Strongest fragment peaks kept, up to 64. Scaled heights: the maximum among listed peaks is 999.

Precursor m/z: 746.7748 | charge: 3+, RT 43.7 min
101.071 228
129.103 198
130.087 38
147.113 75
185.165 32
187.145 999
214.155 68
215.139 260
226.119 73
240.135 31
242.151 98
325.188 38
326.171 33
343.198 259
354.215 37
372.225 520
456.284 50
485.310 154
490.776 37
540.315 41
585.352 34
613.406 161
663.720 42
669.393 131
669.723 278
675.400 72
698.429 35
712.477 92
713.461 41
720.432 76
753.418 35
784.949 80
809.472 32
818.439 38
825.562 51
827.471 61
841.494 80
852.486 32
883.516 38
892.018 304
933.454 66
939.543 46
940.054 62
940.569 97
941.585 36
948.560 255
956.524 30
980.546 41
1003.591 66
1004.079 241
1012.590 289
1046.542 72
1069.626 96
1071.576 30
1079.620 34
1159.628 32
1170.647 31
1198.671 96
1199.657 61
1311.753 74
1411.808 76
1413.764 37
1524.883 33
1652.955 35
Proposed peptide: TIQLTLEKLEEDLVKLPQK [0.99]
Elemental formula: C101H176N24O32
Monoisotopic mass: 2237.2882 Da
Bond coverage: 15 of 18
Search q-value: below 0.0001
Species: Methanococcus maripaludis
Order not fixed by the main ion series: T1-I2, E11-D12, P17-Q18
Peak labels: {"Q immonium": 101.07, "y1-H2O+": 129.10, "y1-NH3+": 130.09, "y1+": 147.11, "a2+": 187.15, "int(IQ-CO)": 214.16, "b2+": 215.14, "int(PQ)": 226.12, "int(IQ)": 242.15, "b3-H2O+": 325.19, "b3-NH3+": 326.17, "b3+": 343.20, "y3-H2O+": 354.22, "y3+": 372.23, "b4+": 456.28, "y4+": 485.31, "b10++": 585.35, "y5+": 613.41, "y17+++": 675.40, "y6+": 712.48, "y12++": 720.43, "y13++": 784.95, "y7+": 825.56, "y14++": 841.49, "y15-NH3++": 883.52, "y15++": 892.02, "y16-H2O++": 939.54, "y16-NH3++": 940.05, "y16++": 948.56, "y17-H2O++": 1003.59, "y17-NH3++": 1004.08, "y17++": 1012.59, "y9+": 1069.63, "y10+": 1198.67, "y11+": 1311.75, "b12+": 1413.76}
Apparently also in the isolation window: LGKEPEVVQVILDESNEIVK (3+, m/z 746.75): b7+ 753.42, b8+ 852.49, y8+ 933.45, b9+ 980.55, y9+ 1046.54, b10+ 1079.62, y10+ 1159.63

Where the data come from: Organisms in this study: Nitratidesulfovibrio vulgaris str. Hildenborough and Methanococcus maripaludis S2. Sample conditions: treatment: monoculture; material: whole cells; medium: CCMA medium, anaerobic, 37 °C; time: stationary phase. The digestion used trypsin. Fragmentation was carried out by HCD, with Orbitrap Exploris 480 as the instrument.